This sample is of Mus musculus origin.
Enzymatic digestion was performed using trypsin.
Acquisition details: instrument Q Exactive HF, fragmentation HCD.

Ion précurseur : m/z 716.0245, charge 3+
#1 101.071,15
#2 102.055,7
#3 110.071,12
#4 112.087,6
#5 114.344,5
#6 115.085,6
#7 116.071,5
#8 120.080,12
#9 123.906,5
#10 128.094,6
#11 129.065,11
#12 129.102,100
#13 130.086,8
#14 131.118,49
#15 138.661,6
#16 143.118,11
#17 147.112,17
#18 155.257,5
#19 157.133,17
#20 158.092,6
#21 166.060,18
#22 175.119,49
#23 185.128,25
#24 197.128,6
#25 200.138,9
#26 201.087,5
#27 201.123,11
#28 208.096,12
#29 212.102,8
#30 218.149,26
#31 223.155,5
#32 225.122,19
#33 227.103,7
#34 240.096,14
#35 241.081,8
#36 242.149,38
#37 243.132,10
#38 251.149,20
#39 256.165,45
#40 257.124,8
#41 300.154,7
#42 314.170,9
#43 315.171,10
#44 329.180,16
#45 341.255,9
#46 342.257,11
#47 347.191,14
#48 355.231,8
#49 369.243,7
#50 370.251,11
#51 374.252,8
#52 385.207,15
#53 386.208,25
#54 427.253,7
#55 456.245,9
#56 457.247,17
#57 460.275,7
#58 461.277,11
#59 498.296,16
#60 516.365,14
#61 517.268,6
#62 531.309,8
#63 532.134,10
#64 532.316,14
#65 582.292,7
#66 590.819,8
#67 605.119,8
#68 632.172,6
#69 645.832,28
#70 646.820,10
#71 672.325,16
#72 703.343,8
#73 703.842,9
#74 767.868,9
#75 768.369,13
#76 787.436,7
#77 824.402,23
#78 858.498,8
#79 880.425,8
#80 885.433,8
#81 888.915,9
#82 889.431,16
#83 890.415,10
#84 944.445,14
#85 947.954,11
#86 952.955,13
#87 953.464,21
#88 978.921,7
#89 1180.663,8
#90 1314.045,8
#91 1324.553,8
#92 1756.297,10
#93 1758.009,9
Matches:
1) LQQELEDKMEVEQQSRR - 99%
Precursor error: +1.5 ppm | Share of listed intensity explained: 26% | Bond coverage: 8 of 16 | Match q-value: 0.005 | Protein: Unconventional myosin-XVIIIa (Myo18a, Q9JMH9) | Observed mass: 2145.052 Da | Order not shown by the fragments: L1-Q2, K8-V11, E12-R16
Fragment ions: 101.071 imm(Q); 102.055 imm(E); 112.087 imm(R-NH3); 158.092 y1-NH3+; 175.119 y1+; 225.122 b2-NH3+; 242.149 b2+; 329.180 y5-NH3++; 645.832 y10++; 672.325 b11++; 703.343 y11++; 703.842 y11++ isotope; 767.868 y12++; 768.369 y12++ isotope; 824.402 y13++; 880.425 y14-NH3++; 888.915 y14++; 944.445 y15-NH3++; 952.955 y15++; 953.464 y15++ isotope